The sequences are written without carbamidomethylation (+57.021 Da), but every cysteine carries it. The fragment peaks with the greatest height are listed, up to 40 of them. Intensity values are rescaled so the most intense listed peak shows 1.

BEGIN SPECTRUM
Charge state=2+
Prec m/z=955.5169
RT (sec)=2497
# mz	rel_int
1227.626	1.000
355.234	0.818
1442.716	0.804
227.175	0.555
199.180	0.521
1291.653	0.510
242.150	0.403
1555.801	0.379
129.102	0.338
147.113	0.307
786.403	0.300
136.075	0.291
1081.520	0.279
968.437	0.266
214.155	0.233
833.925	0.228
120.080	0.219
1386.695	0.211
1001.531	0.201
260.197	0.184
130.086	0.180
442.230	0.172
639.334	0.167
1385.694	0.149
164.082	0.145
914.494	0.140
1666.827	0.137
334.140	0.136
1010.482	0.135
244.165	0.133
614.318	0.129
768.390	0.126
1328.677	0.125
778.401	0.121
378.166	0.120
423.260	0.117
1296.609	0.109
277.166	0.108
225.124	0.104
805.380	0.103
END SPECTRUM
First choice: ILQLGGTPESKFSEYLK
ID confidence: confident
Chemical formula: C88H140N20O27
Precursor error: -0.2 ppm
Bonds covered: 13 of 16
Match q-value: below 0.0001
Annotated peaks: y1 147.113; y2 260.197; y3 423.260; y5 639.334; y6 786.403; y7 914.494; y8 1001.531; y10 1227.626; y10 2+ 614.318; y11 1328.677; y12 1385.694; y13 1442.716; y14 1555.801; y14 2+ 778.401; b2 227.175; b3 355.234; y1-H2O 129.102; y1-NH3 130.086; y6-H2O 768.390; y15-NH3 1666.827; y15-NH3 2+ 833.925; a2 199.180; int. LQ-CO 214.155; int. LQ 242.150; int. PESK 442.230; imm. F 120.080; imm. Y 136.075; y12 13C 1386.695

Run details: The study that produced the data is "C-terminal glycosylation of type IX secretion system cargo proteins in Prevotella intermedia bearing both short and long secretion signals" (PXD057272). This one is from Prevotella intermedia ATCC 25611 = DSM 20706. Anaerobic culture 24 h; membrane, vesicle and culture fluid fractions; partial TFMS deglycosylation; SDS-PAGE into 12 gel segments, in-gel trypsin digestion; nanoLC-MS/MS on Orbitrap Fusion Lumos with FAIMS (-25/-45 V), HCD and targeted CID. Sample details: strain: ATCC 25611; medium: brain-heart infusion and tryptic soy broth with hemin, vitamin K and cysteine; time: 24 h growth. The protease used was trypsin. Mass spectrometer: Orbitrap Fusion Lumos.